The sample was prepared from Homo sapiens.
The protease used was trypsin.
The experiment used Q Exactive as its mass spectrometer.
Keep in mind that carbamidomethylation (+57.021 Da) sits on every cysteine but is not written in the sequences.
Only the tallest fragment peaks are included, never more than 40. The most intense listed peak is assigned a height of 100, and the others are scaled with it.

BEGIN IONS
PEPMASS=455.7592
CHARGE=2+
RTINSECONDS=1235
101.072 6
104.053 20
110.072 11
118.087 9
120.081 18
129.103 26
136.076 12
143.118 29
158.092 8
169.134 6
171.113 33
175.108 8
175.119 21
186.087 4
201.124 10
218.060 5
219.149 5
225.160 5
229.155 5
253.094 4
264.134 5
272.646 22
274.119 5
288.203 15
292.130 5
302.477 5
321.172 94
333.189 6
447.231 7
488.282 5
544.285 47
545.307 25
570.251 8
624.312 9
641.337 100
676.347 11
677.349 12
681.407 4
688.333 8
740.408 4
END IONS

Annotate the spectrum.
175.119: y1 +R
333.189: y3 +AS
447.231: y4 +N
544.285: y5 +P
272.646: y5^2
641.337: y6 +P
321.172: y6^2
740.408: y7 +V
171.113: b2 +GL
158.092: y1-NH3
264.134: y5-NH3^2
624.312: y6-NH3
143.118: a2
186.087: int. NA

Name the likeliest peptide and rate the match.
GLVPPNASR
Certainty: 99%
Other possibilities: none found

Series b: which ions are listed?
b2.

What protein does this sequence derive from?
Galectin-7 (LGALS7, P47929), residues 24 to 32.